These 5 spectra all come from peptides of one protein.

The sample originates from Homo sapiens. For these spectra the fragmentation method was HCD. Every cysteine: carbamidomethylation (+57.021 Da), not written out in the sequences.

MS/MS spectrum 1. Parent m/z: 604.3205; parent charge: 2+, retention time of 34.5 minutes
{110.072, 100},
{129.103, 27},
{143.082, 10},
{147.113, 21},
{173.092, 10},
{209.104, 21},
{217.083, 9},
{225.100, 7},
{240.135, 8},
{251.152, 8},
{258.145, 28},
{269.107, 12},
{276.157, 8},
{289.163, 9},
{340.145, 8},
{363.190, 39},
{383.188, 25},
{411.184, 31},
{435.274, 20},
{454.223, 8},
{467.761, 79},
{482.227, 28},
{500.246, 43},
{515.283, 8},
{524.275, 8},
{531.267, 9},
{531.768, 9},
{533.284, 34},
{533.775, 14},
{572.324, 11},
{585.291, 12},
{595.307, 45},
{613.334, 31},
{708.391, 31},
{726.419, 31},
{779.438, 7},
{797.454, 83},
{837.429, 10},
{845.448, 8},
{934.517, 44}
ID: AAMHALLHSEK, 0.99
Peak assignments: 147.11 (y1); 276.16 (y2); 363.19 (y3); 500.25 (y4); 613.33 (y5); 726.42 (y6); 797.45 (y7); 934.52 (y8); 467.76 (y8²⁺); 533.28 (y9²⁺); 143.08 (b2); 411.18 (b4); 482.23 (b5); 595.31 (b6); 708.39 (b7); 845.45 (b8); 531.27 (b10²⁺); 129.10 (y1-H2O); 258.15 (y2-H2O); 779.44 (y7-H2O); 524.28 (y9-H2O²⁺); 383.19 (a4); 454.22 (a5); 209.10 (int HA); 217.08 (int SE); 225.10 (int HS); 251.15 (int LH); 269.11 (int MH); 340.15 (int AMH); 435.27 (int HALL); 110.07 (H immonium); 531.77 (b10²⁺ M+1)

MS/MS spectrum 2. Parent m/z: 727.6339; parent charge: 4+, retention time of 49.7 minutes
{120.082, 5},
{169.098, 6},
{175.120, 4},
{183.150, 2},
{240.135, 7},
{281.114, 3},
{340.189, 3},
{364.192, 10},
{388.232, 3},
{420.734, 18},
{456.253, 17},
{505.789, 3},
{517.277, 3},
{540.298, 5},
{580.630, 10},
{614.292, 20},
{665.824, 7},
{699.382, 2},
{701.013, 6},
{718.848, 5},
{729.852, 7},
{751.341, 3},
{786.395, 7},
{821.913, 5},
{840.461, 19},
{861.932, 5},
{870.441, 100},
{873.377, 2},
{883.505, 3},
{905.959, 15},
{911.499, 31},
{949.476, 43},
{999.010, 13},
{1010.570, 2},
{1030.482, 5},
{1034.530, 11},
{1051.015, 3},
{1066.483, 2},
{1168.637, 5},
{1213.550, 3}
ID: REAGAELLAVSAPALQGSRPGETEENVR, 0.99
Peak assignments: 175.12 (y1); 388.23 (y3); 517.28 (y4); 1030.48 (y9); 665.82 (y12²⁺); 729.85 (y13²⁺); 786.40 (y14²⁺); 821.91 (y15²⁺); 870.44 (y16²⁺); 580.63 (y16³⁺); 905.96 (y17²⁺); 949.48 (y18²⁺); 999.01 (y19²⁺); 1034.53 (y20²⁺); 614.29 (b6); 364.19 (b7²⁺); 840.46 (b8); 420.73 (b8²⁺); 911.50 (b9); 456.25 (b9²⁺); 1010.57 (b10); 505.79 (b10²⁺); 1168.64 (b12); 861.93 (y16-NH3²⁺); 540.30 (b11-H2O²⁺); 883.51 (a9); 169.10 (int AP); 240.14 (int APA)

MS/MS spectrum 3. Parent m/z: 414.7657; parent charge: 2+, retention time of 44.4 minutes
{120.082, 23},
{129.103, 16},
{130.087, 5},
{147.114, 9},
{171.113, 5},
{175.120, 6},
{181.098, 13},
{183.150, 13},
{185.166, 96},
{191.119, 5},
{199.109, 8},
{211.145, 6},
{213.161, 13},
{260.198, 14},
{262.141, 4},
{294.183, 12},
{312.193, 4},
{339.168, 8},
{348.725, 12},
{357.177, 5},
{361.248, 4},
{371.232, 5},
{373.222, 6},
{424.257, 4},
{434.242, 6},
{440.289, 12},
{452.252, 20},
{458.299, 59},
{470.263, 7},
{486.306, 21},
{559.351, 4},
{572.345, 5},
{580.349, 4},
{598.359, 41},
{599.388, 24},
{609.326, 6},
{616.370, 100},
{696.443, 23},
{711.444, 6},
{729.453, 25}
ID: VIGTPTLK, 0.99
Peak assignments: 147.11 (y1); 260.20 (y2); 361.25 (y3); 458.30 (y4); 559.35 (y5); 616.37 (y6); 729.45 (y7); 213.16 (b2); 371.23 (b4); 129.10 (y1-H2O); 130.09 (y1-NH3); 440.29 (y4-H2O); 598.36 (y6-H2O); 711.44 (y7-H2O); 185.17 (a2); 171.11 (int IG); 181.10 (int TP-H2O); 199.11 (int TP); 294.18 (int PTL-H2O); 312.19 (int PTL); 357.18 (int GTPT)

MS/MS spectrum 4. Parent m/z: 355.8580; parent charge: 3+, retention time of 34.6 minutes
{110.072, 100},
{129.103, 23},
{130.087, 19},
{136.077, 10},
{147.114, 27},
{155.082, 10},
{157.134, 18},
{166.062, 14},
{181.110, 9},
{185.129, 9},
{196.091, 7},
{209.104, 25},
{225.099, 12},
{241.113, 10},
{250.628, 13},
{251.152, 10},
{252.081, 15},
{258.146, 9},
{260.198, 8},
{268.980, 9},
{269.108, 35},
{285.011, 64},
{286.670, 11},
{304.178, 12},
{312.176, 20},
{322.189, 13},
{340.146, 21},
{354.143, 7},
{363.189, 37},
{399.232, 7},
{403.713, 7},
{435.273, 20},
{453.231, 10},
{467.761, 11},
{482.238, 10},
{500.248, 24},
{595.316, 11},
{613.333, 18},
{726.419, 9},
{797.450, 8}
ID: MHALLHSEK, 0.99
Peak assignments: 147.11 (y1); 363.19 (y3); 500.25 (y4); 250.63 (y4²⁺); 613.33 (y5); 726.42 (y6); 797.45 (y7); 399.23 (y7²⁺); 467.76 (y8²⁺); 312.18 (y8³⁺); 269.11 (b2); 340.15 (b3); 453.23 (b4); 129.10 (y1-H2O); 130.09 (y1-NH3); 258.15 (y2-H2O); 482.24 (y4-H2O); 241.11 (a2); 157.13 (int AL-CO); 181.11 (int HA-CO); 185.13 (int AL); 209.10 (int HA); 225.10 (int HS); 251.15 (int LH); 322.19 (int HAL); 354.14 (int HSE); 435.27 (int HALL); 110.07 (H immonium)

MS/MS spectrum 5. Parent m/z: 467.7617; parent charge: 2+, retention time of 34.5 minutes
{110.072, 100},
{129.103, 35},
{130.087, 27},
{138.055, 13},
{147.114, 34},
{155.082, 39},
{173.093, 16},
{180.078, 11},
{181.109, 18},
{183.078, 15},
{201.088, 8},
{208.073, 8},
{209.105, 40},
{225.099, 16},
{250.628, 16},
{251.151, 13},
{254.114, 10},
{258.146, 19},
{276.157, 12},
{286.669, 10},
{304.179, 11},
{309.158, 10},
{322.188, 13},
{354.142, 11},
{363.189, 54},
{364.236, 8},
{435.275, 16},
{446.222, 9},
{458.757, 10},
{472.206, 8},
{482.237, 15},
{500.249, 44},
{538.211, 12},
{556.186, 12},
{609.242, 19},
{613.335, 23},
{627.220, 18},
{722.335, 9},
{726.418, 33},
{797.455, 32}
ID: HALLHSEK, 0.99
Peak assignments: 147.11 (y1); 276.16 (y2); 363.19 (y3); 500.25 (y4); 250.63 (y4²⁺); 613.34 (y5); 726.42 (y6); 797.46 (y7); 209.11 (b2); 322.19 (b3); 435.28 (b4); 286.67 (b5²⁺); 129.10 (y1-H2O); 130.09 (y1-NH3); 258.15 (y2-H2O); 482.24 (y4-H2O); 304.18 (b3-H2O); 181.11 (a2); 458.76 (precursor-H2O²⁺); 225.10 (int HS); 251.15 (int LH); 354.14 (int HSE); 364.24 (int LLH); 110.07 (H immonium)

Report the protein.
ATPase family gene 2 protein homolog B (AFG2B, Q9BVQ7).

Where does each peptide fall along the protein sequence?
REAGAELLAVSAPALQGSRPGETEENVR (256-283), VIGTPTLK (365-372), AAMHALLHSEK (415-425), MHALLHSEK (417-425), HALLHSEK (418-425).

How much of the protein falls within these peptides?
In residues: 47 of 753, or 6%.